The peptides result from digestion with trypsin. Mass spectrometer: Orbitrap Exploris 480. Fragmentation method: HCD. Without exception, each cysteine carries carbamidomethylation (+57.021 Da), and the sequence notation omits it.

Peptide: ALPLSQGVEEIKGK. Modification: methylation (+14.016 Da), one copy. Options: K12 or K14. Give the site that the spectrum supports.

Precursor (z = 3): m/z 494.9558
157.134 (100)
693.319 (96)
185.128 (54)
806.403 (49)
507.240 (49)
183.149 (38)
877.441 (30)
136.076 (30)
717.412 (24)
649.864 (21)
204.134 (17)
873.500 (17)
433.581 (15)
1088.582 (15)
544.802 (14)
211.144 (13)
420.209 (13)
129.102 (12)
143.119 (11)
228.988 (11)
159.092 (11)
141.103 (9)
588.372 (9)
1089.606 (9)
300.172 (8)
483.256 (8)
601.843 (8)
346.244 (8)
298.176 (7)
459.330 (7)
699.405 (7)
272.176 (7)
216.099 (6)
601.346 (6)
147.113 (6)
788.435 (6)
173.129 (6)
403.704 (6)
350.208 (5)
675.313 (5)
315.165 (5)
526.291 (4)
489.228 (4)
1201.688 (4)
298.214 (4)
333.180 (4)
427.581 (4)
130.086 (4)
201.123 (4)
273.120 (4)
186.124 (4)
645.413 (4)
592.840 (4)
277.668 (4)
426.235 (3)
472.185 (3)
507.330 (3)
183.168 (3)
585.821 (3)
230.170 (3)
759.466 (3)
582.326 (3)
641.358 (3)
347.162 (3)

K12 accounts for y1 at 147.113 and y2 at 204.134, which K14 cannot do. The site is K12, and the peptide is written ALPLSQGVEEIK(+14.02)GK.

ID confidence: 90%
Explained peaks: 129.102 y1-18, 130.086 y1-17, 147.113 y1, 157.134 a2, 185.128 b2, 186.124 y2-18, 204.134 y2, 230.170 y4^2, 273.120 internal-SQG, 298.176 internal-PLS, 346.244 y3, 350.208 y6-18^2, 426.235 internal-PLSQ, 433.581 y12^3, 459.330 y4, 483.256 internal-PLSQG, 544.802 y10^2, 582.326 internal-PLSQGV, 588.372 y5, 592.840 y11-17^2, 601.346 y11^2, 601.843 y11^2 M+1, 641.358 y12-17^2, 649.864 y12^2, 699.405 y6-18, 717.412 y6, 873.500 y8, 1088.582 y10, 1201.688 y11